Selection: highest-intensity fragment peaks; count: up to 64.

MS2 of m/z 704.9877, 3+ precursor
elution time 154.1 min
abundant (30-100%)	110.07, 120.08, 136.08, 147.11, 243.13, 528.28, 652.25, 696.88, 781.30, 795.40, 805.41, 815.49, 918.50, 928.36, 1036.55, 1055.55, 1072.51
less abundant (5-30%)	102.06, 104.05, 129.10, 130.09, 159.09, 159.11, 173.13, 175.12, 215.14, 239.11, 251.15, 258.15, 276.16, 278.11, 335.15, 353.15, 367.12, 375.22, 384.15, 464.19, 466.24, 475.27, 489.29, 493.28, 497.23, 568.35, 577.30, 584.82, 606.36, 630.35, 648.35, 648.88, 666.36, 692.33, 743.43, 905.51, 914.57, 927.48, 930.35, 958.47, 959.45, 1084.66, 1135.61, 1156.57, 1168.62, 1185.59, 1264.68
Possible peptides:
#1 THNISLEYNIFEGMEC(+57.02)R: 99%
Calculated mass: 2111.9405 Da | Precursor error: +0.4 ppm | Share of listed intensity explained: 38% | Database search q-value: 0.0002 | Precursor neutral mass: 2111.941 Da | Stretches of unproven order: T1-H2, S5-L6, G13-M14
Labelled peaks:
| m/z | ion |
|---|---|
| 175.12 | y1+ |
| 335.15 | y2+ |
| 464.19 | y3+ |
| 652.25 | y5+ |
| 781.30 | y6+ |
| 928.36 | y7+ |
| 239.11 | b2+ |
| 353.15 | b3+ |
| 466.24 | b4+ |
| 666.36 | b6+ |
| 795.40 | b7+ |
| 958.47 | b8+ |
| 1072.51 | b9+ |
| 1185.59 | b10+ |
| 648.35 | b6-H2O+ |
| 102.06 | Imm-E |
| 104.05 | Imm-M |
| 110.07 | Imm-H |
| 120.08 | Imm-F |
| 136.08 | Imm-Y |

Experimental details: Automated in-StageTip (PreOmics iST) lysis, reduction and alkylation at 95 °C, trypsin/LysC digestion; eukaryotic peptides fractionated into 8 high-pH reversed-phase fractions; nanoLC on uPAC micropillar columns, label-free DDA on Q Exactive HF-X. The sample: organism: Gallus gallus; fraction: high-pH fraction 7. The proteins underwent trypsin digestion. Fragment ions were generated by HCD.